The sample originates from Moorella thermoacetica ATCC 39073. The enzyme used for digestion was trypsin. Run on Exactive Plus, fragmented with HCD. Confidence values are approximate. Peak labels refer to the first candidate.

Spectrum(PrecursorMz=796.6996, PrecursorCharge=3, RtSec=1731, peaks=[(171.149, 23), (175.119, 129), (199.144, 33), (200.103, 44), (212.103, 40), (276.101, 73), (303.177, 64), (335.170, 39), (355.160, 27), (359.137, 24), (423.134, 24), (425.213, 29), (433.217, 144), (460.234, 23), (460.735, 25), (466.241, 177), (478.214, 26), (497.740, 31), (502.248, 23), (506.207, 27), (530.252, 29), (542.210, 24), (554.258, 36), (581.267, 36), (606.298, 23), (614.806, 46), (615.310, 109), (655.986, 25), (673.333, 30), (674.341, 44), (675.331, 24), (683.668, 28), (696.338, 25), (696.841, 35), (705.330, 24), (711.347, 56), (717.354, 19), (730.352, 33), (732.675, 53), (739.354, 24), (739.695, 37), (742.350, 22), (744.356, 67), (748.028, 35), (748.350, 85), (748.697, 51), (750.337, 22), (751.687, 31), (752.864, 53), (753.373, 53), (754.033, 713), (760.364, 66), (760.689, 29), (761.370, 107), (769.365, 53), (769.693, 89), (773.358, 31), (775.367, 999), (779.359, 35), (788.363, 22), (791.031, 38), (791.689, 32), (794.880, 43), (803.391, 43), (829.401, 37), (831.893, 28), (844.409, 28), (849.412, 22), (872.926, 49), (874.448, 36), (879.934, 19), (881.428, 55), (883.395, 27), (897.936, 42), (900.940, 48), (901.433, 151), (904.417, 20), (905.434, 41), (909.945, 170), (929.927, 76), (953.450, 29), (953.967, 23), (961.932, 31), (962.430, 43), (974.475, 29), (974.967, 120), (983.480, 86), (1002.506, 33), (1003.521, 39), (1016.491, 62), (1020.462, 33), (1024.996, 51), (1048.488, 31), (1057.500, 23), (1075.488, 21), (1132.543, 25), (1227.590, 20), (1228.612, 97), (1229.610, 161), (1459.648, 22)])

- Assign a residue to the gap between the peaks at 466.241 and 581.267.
  Gap: 115.026 | Match: aspartate (D) | Residue mass: 115.027

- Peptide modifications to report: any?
  Yes, it carries oxidation on M3 and oxidation on M4.

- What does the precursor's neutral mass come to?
  First m/z − 1.00728, then × 3: 2387.077 Da.

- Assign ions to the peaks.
  175.119 y1 +R | 303.177 y2 +Q | 466.241 y3 +Y | 581.267 y4 +D | 433.217 y6^2 +QR | 497.740 y7^2 +E | 752.864 y12^2 | 803.391 y13^2 +T | 881.428 y15^2 +GV | 909.945 y16^2 +G | 983.480 y17^2 +F | 276.101 b3 +AGM(+15.99) | 423.134 b4 +M(+15.99) | 904.417 b17^2 | 961.932 b18^2 +D | 744.356 y12-NH3^2 | 794.880 y13-NH3^2 | 844.409 y14-NH3^2 | 872.926 y15-NH3^2 | 900.940 y16-H2O^2 | 901.433 y16-NH3^2 | 974.475 y17-H2O^2 | 974.967 y17-NH3^2 | 1048.488 y18-NH3^2 | 212.103 b3-CH4SO | 359.137 b4-CH4SO | 506.207 b5-CH4SO | 775.367 p-CH4SO^3 | 791.031 p-NH3^3 | 962.430 b18^2 iso1

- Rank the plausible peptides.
  AGM(+15.99)M(+15.99)FGGVTPGAREEQRDYQR (confidence 0.99)

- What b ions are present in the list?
  b3, b4, b17 and b18.

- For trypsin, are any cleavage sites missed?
  Missed cleavage count: 2; located after R13 and R17.

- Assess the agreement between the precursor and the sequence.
  Error in ppm: +1.0 (calculated m/z 796.6988).

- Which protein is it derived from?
  Carbon monoxide dehydrogenase/acetyl-CoA synthase subunit alpha (P27988), residues 225 to 245 (other genes whose proteins hold it: 1).